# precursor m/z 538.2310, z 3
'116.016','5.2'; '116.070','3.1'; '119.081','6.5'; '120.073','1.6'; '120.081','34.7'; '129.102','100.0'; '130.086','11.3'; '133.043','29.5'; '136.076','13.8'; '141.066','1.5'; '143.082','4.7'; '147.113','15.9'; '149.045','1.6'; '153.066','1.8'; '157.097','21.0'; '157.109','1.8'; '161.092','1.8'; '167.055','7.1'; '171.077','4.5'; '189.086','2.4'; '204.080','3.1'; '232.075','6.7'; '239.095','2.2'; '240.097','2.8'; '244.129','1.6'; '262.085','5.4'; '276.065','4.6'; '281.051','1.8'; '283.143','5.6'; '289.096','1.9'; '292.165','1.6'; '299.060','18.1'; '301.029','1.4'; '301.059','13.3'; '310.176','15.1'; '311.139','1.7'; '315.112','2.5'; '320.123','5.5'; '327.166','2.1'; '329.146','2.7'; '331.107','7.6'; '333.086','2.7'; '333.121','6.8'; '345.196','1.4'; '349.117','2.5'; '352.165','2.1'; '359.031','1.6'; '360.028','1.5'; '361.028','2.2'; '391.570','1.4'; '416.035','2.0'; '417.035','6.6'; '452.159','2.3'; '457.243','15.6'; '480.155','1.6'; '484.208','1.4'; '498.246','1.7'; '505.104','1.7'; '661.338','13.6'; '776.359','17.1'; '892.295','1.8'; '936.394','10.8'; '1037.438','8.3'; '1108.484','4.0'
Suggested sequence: GVSTC[Carbamidomethyl]ATC[Carbamidomethyl]DGFFYK
Reliability: 0.99
Modifications: carbamidomethylation on C5 and carbamidomethylation on C8
Elemental formula: C70H101N17O23S2
Error: +0.9 ppm
Cleavages seen: 10 of 13
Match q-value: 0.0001
Source protein: Thioredoxin reductase (trxB, P56431)
Position in protein: 129-142
Neutral mass: 1611.671 Da
Fragment assignments: 120.081 = imm F, 129.102 = a2, 130.086 = y1-NH3, 133.043 = imm C(cam), 136.076 = imm Y, 147.113 = y1, 157.097 = b2, 161.092 = ST-CO internal, 171.077 = ST-H2O internal, 189.086 = ST internal, 204.080 = C[Carbamidomethyl]A-CO internal, 232.075 = C[Carbamidomethyl]A internal, 244.129 = b3, 262.085 = TC[Carbamidomethyl] internal, 276.065 = C[Carbamidomethyl]D internal, 283.143 = FY-CO internal, 292.165 = y2-H2O, 310.176 = y2, 311.139 = FY internal, 315.112 = TC[Carbamidomethyl]A-H2O internal, 320.123 = DGF internal, 327.166 = b4-H2O, 331.107 = STC[Carbamidomethyl]-H2O internal, 333.086 = C[Carbamidomethyl]DG internal, 333.121 = TC[Carbamidomethyl]A internal, 349.117 = STC[Carbamidomethyl] internal, 352.165 = GFF internal, 457.243 = y3, 480.155 = C[Carbamidomethyl]DGF internal, 661.338 = y5, 776.359 = y6, 936.394 = y7, 1037.438 = y8, 1108.484 = y9

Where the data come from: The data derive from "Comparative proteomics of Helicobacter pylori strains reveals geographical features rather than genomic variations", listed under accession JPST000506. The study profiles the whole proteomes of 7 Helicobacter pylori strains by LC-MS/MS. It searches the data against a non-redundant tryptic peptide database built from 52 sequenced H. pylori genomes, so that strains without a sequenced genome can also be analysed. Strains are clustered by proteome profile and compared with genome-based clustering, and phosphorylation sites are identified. The digest was prepared with trypsin.